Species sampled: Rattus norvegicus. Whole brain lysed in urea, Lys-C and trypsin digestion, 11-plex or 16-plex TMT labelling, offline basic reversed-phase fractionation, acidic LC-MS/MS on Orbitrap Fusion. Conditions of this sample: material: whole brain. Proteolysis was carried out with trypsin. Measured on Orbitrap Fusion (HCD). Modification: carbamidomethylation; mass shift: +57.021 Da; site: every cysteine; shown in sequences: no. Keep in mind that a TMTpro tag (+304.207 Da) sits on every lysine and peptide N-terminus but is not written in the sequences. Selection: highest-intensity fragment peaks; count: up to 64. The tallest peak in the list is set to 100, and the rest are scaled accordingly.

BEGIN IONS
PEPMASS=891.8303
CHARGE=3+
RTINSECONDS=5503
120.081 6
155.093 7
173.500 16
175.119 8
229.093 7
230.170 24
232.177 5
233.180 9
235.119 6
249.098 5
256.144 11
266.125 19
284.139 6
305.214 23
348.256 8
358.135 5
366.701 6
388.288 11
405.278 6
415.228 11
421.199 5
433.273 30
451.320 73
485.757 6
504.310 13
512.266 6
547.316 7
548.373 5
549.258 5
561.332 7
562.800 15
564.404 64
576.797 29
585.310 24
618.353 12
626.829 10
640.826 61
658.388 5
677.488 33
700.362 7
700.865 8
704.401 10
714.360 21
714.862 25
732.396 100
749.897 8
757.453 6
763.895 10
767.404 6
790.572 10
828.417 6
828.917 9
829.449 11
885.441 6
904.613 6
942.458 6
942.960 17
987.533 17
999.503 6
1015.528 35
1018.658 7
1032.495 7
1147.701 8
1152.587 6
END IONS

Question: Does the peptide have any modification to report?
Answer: Nope.

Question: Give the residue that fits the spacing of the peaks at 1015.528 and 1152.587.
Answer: Delta = 137.059; match: histidine (H) (residue mass 137.059).

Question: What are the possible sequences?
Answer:
1. QAGGNPWHQFVENNLILK (prob. 0.99)

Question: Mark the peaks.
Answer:
m/z 732.396: b5
m/z 451.320: y1
m/z 564.404: y2
m/z 640.826: b9++
m/z 1015.528: b7
m/z 677.488: y3
m/z 433.273: b1
m/z 576.797: b8++
m/z 714.862: b10++ M+1
m/z 305.214: tag ion
m/z 714.360: b10++
m/z 266.125: internal HQ
m/z 987.533: a7
m/z 504.310: b2
m/z 618.353: b4
m/z 829.449: b6
m/z 256.144: internal PW-CO
m/z 763.895: b11++
m/z 790.572: y4
m/z 704.401: a5
m/z 828.917: b12++ M+1
m/z 1147.701: y7
m/z 561.332: b3
m/z 229.093: internal NN
m/z 1018.658: y6
m/z 1152.587: b8
m/z 284.139: internal PW
m/z 942.458: b14++
m/z 405.278: a1
m/z 885.441: b13++
m/z 120.081: immonium F
m/z 904.613: y5
m/z 828.417: b12++
m/z 358.135: internal ENN
m/z 421.199: internal PWH
m/z 549.258: internal PWHQ

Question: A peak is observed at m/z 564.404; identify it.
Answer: The peak at m/z 564.404 is assigned to y2, which represents the last 2 residues (LK), charge 1+.

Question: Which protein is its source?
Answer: 3-phosphoinositide-dependent protein kinase 1 (Pdpk1, O55173), residues 445 to 462.

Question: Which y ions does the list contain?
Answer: y1, y2, y3, y4, y5, y6 and y7.